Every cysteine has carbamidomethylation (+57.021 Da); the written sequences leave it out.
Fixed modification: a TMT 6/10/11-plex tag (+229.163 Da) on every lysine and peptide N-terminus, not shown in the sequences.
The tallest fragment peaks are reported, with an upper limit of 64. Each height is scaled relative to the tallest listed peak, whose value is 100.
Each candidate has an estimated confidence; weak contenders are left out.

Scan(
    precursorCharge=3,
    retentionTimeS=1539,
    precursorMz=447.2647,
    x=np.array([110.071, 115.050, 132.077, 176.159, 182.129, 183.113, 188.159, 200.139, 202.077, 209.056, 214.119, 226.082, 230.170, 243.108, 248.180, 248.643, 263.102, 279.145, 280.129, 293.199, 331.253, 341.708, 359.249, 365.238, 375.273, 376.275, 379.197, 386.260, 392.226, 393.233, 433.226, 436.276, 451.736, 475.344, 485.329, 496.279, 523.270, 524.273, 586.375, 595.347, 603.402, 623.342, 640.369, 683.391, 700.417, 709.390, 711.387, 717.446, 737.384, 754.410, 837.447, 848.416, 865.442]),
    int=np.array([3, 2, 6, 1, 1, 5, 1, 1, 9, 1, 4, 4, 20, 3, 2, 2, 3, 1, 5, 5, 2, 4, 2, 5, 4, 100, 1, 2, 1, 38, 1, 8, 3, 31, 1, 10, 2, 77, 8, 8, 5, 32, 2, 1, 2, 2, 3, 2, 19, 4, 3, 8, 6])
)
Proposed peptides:
#1 YMVNQVK [99%]
Mods: only the fixed ones; Calculated mass: 1338.7735 Da; Error: -0.9 ppm; Explained intensity: 80%; Bonds covered: 6 of 6; Observed mass: 1338.772 Da; Order not shown by the fragments: none
Assignments:
ion	m/z
y1	376.28
y2	475.34
y3	603.40
y4	717.45
b1	393.23
b2	524.27
b3	623.34
b4	737.38
b5	865.44
y1-NH3	359.25
y3-NH3	586.38
y4-NH3	700.42
b5-NH3	848.42
a1	365.24
a2	496.28
a3	595.35
a4	709.39
a5	837.45
internal VN	214.12
internal NQ	243.11
cleaved tag	230.17

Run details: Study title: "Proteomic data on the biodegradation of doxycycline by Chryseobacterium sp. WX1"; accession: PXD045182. Derived from Chryseobacterium sp. P567. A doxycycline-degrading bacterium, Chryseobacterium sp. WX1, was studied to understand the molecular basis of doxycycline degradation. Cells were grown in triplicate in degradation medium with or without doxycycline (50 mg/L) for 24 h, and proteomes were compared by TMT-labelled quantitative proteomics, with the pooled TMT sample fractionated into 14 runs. Experimental condition: strain: WX1; material: cells; time: 24 h; medium: doxycycline degradation medium. Cleaved with trypsin. Mass spectrometer: Orbitrap Exploris 480. Fragmentation method: HCD.